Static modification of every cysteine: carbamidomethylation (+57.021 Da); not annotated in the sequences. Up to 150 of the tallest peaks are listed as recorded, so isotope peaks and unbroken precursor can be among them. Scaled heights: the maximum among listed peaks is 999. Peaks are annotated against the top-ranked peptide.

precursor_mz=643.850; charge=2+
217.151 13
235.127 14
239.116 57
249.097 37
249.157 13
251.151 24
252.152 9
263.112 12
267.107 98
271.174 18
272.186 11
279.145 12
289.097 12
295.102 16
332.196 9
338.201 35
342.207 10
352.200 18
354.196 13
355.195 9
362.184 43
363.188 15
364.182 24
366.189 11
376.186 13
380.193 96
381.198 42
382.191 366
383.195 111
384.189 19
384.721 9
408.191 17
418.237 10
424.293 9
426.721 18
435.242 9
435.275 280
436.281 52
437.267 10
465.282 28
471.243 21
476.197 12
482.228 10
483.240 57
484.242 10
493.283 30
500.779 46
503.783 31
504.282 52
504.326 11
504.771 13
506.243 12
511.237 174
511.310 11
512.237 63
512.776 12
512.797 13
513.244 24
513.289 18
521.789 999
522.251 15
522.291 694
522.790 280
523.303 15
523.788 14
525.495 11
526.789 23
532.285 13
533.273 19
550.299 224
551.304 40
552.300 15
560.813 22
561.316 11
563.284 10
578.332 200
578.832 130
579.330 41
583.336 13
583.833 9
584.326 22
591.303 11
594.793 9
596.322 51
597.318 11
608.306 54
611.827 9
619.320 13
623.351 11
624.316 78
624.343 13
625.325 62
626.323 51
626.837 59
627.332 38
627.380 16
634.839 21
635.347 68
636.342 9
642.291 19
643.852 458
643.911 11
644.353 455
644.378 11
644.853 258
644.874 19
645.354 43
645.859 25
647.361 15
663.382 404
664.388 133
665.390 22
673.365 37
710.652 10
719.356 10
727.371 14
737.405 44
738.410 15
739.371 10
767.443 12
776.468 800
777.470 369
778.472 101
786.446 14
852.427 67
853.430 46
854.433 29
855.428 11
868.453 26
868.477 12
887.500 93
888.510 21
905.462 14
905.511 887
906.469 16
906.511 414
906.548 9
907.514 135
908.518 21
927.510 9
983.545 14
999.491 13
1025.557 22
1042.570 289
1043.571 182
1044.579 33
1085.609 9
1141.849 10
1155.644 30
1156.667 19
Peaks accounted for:
239.116,int(HE-CO)
249.097,int(HE-H2O)
251.151,int(LH)
252.152,int(LH) isotope
267.107,int(HE)
271.174,y2-NH3
332.196,y5++
354.196,a3
362.184,int(LHE-H2O)
363.188,int(LHE-H2O) isotope
364.182,b3-H2O
376.186,int(IDF)
380.193,int(LHE)
381.198,int(LHE) isotope
382.191,b3
383.195,b3 isotope
426.721,b7++
435.275,y3
436.281,y3 isotope
471.243,int(ELID)
483.240,a4
484.242,a4 isotope
511.237,b4
512.237,b4 isotope
512.776,y8-H2O++
513.244,b4 2nd isotope
521.789,y8++
522.291,y8++ isotope
522.790,y8++ 2nd isotope
532.285,y4-H2O
533.273,y4-NH3
550.299,y4
551.304,y4 isotope
578.332,y9++
578.832,y9++ isotope
579.330,y9++ 2nd isotope
596.322,a5
624.316,b5
634.839,precursor-H2O++
635.347,precursor-NH3++
643.852,precursor++
644.353,precursor++ isotope
644.853,precursor++ 2nd isotope
645.354,precursor++ 3rd isotope
663.382,y5
664.388,y5 isotope
665.390,y5 2nd isotope
737.405,b6
738.410,b6 isotope
776.468,y6
777.470,y6 isotope
778.472,y6 2nd isotope
852.427,b7
853.430,b7 isotope
854.433,b7 2nd isotope
887.500,y7-H2O
888.510,y7-H2O isotope
905.511,y7
906.511,y7 isotope
907.514,y7 2nd isotope
908.518,y7 3rd isotope
999.491,b8
1025.557,y8-NH3
1042.570,y8
1043.571,y8 isotope
1044.579,y8 2nd isotope
1155.644,y9
Shortlist: {"MLHELIDFIR": 0.99}
Formula: C59H95N15O15S | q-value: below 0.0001 | Neutral mass: 1285.685 Da

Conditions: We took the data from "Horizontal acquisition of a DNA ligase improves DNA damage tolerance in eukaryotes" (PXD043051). The sample was obtained from Adineta vaga. Sample details: material: whole animal soluble protein extract. Proteolysis: trypsin. Instrument | timsTOF Pro.